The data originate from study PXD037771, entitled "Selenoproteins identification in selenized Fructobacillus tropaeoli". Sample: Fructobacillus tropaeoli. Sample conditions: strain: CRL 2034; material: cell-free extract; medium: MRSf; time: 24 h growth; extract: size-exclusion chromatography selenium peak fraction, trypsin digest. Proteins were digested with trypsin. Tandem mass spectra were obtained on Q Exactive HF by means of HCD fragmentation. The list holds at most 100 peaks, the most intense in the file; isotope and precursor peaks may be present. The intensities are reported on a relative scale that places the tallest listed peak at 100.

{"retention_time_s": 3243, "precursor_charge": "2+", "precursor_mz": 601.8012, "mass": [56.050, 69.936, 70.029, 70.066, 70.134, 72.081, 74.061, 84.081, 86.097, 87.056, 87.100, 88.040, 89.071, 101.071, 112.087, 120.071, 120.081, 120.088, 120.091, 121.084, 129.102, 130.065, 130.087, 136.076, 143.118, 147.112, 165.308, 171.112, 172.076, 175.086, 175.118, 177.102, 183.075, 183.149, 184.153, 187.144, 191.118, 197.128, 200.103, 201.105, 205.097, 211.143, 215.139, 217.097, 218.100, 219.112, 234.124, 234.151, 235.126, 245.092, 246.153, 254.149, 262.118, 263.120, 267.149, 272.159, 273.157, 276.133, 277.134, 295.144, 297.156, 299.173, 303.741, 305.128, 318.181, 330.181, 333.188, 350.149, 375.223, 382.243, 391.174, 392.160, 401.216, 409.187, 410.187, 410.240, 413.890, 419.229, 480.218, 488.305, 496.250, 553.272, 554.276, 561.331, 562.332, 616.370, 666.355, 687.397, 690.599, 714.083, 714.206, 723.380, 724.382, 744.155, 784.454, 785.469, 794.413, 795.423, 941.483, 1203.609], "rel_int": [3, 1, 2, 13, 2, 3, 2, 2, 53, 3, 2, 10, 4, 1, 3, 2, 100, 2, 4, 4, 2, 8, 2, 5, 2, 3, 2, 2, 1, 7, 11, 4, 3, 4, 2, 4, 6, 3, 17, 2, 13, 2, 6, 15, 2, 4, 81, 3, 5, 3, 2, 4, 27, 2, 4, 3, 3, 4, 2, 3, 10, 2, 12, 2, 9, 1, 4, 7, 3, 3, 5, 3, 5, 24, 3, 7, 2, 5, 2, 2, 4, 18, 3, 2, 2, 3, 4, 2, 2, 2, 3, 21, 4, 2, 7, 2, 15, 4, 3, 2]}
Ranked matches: {"NFFAGLGYSAR": 0.99}
PTMs: none; Monoisotopic mass: 1201.5880 Da; Error: -0.1 ppm; Bonds covered: 9 of 10; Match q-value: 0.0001; Measured neutral mass: 1201.588 Da; Residues whose order the peaks leave open: N1-F2
Peak assignments:
- 175.118: y1
- 246.153: y2
- 333.188: y3
- 496.250: y4
- 553.272: y5
- 666.355: y6
- 723.380: y7
- 794.413: y8
- 941.483: y9
- 262.118: b2
- 409.187: b3
- 480.218: b4
- 245.092: b2-17
- 391.174: b3-18
- 392.160: b3-17
- 87.056: a1
- 234.124: a2
- 143.118: internal GL-28
- 171.112: internal GL
- 191.118: internal FA-28
- 219.112: internal FA
- 267.149: internal FF-28
- 276.133: internal FAG
- 295.144: internal FF
- 299.173: internal AGLG
- 86.097: immonium L/I
- 112.087: immonium R-17
- 120.081: immonium F
- 136.076: immonium Y
- 87.100: immonium L/I isotope
- 121.084: immonium F isotope
- 235.126: a2 isotope
- 263.120: b2 isotope
- 277.134: internal FAG isotope
- 410.187: b3 isotope
- 554.276: y5 isotope
- 724.382: y7 isotope
- 795.423: y8 isotope
Probably mixed in: FGLTPAQIIDK (2+, m/z 601.84): y1 147.112, b2 205.097, b3 318.181, y3 375.223, b4 419.229, y4 488.305, y6 687.397, y7 784.454